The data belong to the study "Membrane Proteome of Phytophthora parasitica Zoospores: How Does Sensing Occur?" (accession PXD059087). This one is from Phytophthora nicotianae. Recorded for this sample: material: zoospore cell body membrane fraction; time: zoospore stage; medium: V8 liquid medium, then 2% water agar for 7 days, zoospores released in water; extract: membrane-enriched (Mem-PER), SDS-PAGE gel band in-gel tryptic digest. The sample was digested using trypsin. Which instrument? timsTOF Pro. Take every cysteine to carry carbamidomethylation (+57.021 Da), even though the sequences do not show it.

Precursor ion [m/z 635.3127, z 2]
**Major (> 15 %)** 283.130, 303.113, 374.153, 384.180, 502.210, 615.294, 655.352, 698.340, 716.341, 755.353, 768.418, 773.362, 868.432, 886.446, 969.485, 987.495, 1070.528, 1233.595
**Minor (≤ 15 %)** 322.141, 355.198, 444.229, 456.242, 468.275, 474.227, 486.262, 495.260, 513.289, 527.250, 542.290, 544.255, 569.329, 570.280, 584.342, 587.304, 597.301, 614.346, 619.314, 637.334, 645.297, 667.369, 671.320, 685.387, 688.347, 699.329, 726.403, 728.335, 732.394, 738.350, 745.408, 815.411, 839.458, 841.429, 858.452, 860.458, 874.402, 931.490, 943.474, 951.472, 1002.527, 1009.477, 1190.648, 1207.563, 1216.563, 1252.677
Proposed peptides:
1) CAAAQLTGITTY (confidence 0.99)
Formula: C54H88N14O19S; Precursor mass error: +3.0 ppm; Matched intensity: 62%; Backbone bonds with an ion: 8 of 11; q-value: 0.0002; Termini: one end was not made by the enzyme
What each peak is: [(283.130, "y2+ +TY"), (384.180, "y3+ +T"), (768.418, "y7+"), (303.113, "b3+ +CAA"), (374.153, "b4+ +A"), (502.210, "b5+ +Q"), (615.294, "b6+ +L"), (716.341, "b7+ +T"), (773.362, "b8+ +G"), (886.446, "b9+ +I"), (987.495, "b10+ +T"), (755.353, "b8-H2O+"), (868.432, "b9-H2O+"), (969.485, "b10-H2O+"), (1070.528, "b11-H2O+"), (688.347, "a7+"), (858.452, "a9+")]